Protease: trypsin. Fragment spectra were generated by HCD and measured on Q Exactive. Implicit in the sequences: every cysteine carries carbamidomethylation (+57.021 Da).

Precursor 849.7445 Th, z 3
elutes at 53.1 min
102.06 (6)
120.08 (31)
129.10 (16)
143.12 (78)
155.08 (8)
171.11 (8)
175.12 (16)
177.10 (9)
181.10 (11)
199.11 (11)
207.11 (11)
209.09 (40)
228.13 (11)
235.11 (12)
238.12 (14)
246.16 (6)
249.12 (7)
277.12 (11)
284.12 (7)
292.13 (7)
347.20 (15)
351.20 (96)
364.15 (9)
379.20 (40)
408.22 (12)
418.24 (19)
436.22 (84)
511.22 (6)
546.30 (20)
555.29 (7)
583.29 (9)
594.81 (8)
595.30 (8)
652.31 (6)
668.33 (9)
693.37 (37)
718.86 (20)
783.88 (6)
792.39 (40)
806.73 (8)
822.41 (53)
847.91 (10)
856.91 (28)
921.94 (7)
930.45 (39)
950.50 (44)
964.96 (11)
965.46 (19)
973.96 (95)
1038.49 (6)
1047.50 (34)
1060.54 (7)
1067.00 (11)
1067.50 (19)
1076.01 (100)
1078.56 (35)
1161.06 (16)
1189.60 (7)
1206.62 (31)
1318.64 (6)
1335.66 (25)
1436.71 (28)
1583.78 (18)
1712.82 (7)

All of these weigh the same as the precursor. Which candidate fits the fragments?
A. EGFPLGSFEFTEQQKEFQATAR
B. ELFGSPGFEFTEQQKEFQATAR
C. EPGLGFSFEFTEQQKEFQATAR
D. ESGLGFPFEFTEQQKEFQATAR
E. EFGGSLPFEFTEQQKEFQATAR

C, peptide EPGLGFSFEFTEQQKEFQATAR. b and y ions that find a matching peak: 20 for A, 19 for B, 24 for C, 19 for D and 20 for E.

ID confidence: 99%
Marked peaks:
| m/z | ion |
|---|---|
| 102.06 | a1 |
| 120.08 | imm. F |
| 143.12 | int GL-CO |
| 155.08 | int PG |
| 171.11 | int GL |
| 175.12 | y1 |
| 199.11 | a2 |
| 207.11 | int FS-CO |
| 209.09 | b2-H2O |
| 228.13 | int GLG |
| 235.11 | int FS |
| 246.16 | y2 |
| 249.12 | int FT |
| 277.12 | int FE |
| 284.12 | b3 |
| 292.13 | int GFS |
| 347.20 | y3 |
| 364.15 | int SFE |
| 379.20 | b4-H2O |
| 418.24 | y4 |
| 436.22 | b5-H2O |
| 511.22 | int FSFE |
| 546.30 | y5 |
| 583.29 | b6-H2O |
| 594.81 | y10-H2O²⁺ |
| 595.30 | y10-NH3²⁺ |
| 668.33 | y11²⁺ |
| 693.37 | y6 |
| 718.86 | y12²⁺ |
| 783.88 | y13-NH3²⁺ |
| 792.39 | y13²⁺ |
| 806.73 | y21³⁺ |
| 822.41 | y7 |
| 847.91 | y14-H2O²⁺ |
| 856.91 | y14²⁺ |
| 921.94 | y15-NH3²⁺ |
| 930.45 | y15²⁺ |
| 950.50 | y8 |
| 964.96 | y16-H2O²⁺ |
| 965.46 | y16-NH3²⁺ |
| 973.96 | y16²⁺ |
| 1038.49 | y17-H2O²⁺ |
| 1047.50 | y17²⁺ |
| 1067.00 | y18-H2O²⁺ |
| 1067.50 | y18-NH3²⁺ |
| 1076.01 | y18²⁺ |
| 1078.56 | y9 |
| 1161.06 | y20²⁺ |
| 1189.60 | y10-NH3 |
| 1206.62 | y10 |
| 1318.64 | y11-NH3 |
| 1335.66 | y11 |
| 1436.71 | y12 |
| 1583.78 | y13 |
| 1712.82 | y14 |